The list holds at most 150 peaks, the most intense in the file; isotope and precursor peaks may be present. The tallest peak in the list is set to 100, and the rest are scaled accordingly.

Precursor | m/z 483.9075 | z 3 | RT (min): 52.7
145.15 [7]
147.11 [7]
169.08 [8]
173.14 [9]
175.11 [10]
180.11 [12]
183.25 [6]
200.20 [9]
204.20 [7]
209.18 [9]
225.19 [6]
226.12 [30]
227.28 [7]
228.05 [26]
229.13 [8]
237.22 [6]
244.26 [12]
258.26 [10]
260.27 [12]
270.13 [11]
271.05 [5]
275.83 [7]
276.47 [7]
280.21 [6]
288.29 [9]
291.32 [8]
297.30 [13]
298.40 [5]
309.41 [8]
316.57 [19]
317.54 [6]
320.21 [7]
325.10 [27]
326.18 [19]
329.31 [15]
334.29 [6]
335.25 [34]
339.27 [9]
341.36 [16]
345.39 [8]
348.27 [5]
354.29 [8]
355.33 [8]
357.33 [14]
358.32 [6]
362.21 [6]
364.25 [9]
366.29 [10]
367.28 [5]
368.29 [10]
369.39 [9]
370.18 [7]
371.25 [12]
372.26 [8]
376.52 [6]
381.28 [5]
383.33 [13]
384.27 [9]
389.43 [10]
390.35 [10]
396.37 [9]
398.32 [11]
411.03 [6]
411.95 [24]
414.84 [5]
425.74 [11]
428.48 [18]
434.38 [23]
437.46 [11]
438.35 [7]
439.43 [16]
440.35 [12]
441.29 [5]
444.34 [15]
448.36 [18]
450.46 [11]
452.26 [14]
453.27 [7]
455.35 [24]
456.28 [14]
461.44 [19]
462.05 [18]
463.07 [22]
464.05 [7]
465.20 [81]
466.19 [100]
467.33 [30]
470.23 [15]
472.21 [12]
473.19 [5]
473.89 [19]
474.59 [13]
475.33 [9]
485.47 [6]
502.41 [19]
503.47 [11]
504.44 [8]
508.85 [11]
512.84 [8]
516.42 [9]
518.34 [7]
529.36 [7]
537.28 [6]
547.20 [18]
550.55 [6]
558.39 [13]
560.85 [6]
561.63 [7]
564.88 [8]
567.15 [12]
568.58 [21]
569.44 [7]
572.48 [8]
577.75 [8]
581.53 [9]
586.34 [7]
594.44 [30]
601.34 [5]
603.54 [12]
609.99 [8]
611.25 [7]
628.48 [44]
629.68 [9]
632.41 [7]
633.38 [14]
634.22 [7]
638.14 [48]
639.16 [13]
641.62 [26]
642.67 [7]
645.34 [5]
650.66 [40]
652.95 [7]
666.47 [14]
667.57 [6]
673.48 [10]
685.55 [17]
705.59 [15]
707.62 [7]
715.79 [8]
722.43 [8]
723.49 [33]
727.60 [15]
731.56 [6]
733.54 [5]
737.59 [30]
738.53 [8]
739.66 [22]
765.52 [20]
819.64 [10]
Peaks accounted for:
335.25,y2
434.38,y3
594.44,y4
723.49,y5
411.95,y6²⁺
461.44,y7²⁺
173.14,b2
288.29,b3
529.36,b5
628.48,b6
727.60,b7
558.39,b10²⁺
398.32,b4-H2O
145.15,a2
508.85,b9²⁺ or y8-H2O²⁺
Interpretation: DGDKLVVEC[Carbamidomethyl]VM[Carbamidomethyl]K
Conf.: likely
Also possible: DGDKLVVEC[Carbamidomethyl]VMK[Carbamidomethyl] [long shot]
Precursor neutral mass: 1448.701 Da

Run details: The sample comes from Mus musculus. Recorded for this sample: strain: C57BL/6J; material: soleus muscle; treatment: spaceflight. enzyme=trypsin. MS used: LTQ Orbitrap Elite. MS2 resolution: low (0.5 m/z tolerance).